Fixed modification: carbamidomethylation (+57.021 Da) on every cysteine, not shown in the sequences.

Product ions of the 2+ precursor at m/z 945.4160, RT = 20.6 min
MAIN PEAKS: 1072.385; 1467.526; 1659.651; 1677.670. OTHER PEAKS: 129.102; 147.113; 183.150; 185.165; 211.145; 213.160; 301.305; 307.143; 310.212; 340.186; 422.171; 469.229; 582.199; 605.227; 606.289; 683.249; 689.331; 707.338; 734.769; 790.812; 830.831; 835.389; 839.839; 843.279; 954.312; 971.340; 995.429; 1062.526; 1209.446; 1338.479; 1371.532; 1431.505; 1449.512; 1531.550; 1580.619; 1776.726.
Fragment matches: {"1677.670": "y13+", "1659.651": "y13-H2O+", "1467.526": "y11+", "1072.385": "y8+", "307.143": "y2+", "1209.446": "y9+", "185.165": "a2+", "1776.726": "y14+", "183.150": "internal-PI-CO", "211.145": "internal-PI", "469.229": "internal-PIEE", "340.186": "internal-PIE", "1449.512": "y11-H2O+", "213.160": "b2+", "1338.479": "y10+", "971.340": "y7+", "843.279": "y6+", "606.289": "internal-PIEEH", "790.812": "y12++", "582.199": "y4+", "830.831": "y13-NH3++", "683.249": "y5+", "605.227": "y9++", "954.312": "y7-NH3+", "310.212": "b3+", "1580.619": "y12+", "707.338": "internal-PIEEHT", "147.113": "y1+", "422.171": "y3+", "129.102": "y1-H2O+"}
Matches:
1. IVPIEEHTQCTCDCK (prob. 99%)
Molecular formula: C76H124N22O28S3
Theoretical neutral mass: 1888.8118 Da
Mass error: +3.0 ppm
Matched intensity: 90%
Bond coverage: 14 of 14
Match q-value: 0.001
Protein: Uncharacterized protein LOC408666 (408666, A0A7M7M3X6)
Organism: Apis mellifera
Measured neutral mass: 1888.817 Da
Order not shown by the fragments: none

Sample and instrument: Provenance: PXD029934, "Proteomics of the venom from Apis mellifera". Organism(s): Apis mellifera. The proteins were cleaved with trypsin. Instrument | Q Exactive HF-X.